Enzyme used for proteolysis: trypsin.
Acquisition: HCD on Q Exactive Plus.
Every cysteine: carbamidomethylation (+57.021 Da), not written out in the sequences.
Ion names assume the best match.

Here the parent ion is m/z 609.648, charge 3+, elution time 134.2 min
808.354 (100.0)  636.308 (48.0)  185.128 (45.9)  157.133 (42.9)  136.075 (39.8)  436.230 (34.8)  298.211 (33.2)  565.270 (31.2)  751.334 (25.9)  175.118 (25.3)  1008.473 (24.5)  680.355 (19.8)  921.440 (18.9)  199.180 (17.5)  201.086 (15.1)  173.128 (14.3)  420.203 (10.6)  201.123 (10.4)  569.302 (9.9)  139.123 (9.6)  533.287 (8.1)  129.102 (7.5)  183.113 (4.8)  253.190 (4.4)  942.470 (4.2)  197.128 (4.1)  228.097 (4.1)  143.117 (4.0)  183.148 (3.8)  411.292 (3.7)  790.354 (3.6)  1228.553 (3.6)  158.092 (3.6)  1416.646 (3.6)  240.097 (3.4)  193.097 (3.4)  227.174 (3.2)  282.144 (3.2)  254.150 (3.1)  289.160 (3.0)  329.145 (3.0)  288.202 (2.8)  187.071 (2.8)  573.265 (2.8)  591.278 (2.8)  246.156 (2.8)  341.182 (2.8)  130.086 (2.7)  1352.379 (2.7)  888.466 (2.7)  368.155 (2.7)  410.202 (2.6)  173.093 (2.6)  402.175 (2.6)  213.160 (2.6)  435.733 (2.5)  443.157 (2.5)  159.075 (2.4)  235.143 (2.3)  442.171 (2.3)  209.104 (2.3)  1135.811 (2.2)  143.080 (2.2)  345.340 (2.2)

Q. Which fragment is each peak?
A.
136.075,Y immonium
157.133,a2
158.092,y1-NH3
159.075,internal TG
173.093,internal AE-CO
173.128,internal IS-CO
175.118,y1
183.113,internal IS-H2O
185.128,b2
187.071,internal DA
199.180,internal LL-CO
201.086,internal AE
201.123,internal IS
227.174,internal LL
289.160,y2
298.211,b3
411.292,b4
436.230,y3
565.270,y4
636.308,y5
751.334,y6
808.354,y7
921.440,y8
1008.473,y9
1228.553,y11
1416.646,y13

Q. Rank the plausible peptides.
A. ALLISTGYSLGDAEFNR (very strong, 99%)

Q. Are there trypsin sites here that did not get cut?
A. It has none.

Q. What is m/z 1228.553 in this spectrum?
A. At m/z 1228.553 the ion is y11, which denotes the last 11 residues (GYSLGDAEFNR), charge 1+.